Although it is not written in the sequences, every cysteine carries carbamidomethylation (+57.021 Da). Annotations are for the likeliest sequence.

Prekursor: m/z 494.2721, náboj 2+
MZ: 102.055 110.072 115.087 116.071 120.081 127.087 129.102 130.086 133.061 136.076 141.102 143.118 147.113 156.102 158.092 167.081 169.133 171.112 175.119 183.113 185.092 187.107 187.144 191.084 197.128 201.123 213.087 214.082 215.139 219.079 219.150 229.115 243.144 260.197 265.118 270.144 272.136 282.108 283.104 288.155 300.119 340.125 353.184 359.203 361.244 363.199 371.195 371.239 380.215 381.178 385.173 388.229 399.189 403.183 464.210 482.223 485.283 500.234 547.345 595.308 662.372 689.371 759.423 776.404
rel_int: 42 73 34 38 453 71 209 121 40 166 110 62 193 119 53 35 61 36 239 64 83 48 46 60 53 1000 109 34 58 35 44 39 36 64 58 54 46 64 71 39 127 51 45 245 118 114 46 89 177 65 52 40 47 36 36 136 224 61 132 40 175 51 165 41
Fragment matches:
147.11	y1
260.20	y2
361.24	y3
547.35	y5
662.37	y6
759.42	y7
380.22	y7(2+)
229.12	b2
129.10	y1-18
130.09	y1-17
201.12	a2
270.14	int SVT-18
282.11	int PDS-18
288.16	int SVT
300.12	int PDS
399.19	int PDSV
403.18	int DSVT
500.23	int PDSVT
Interpretation: DIPDSVTIK
Conf.: 99%
Modified residues: none
Monoisotopic mass: 986.5284 Da
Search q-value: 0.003
Precursor neutral mass: 986.530 Da
Cleavage: one end was not made by the enzyme
Order not shown by the fragments: D1-I2, S5-V6

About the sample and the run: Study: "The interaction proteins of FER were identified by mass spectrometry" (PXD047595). The sample was taken from Arabidopsis thaliana. Peptides were generated by digestion with trypsin. Setup: Q Exactive Plus, HCD.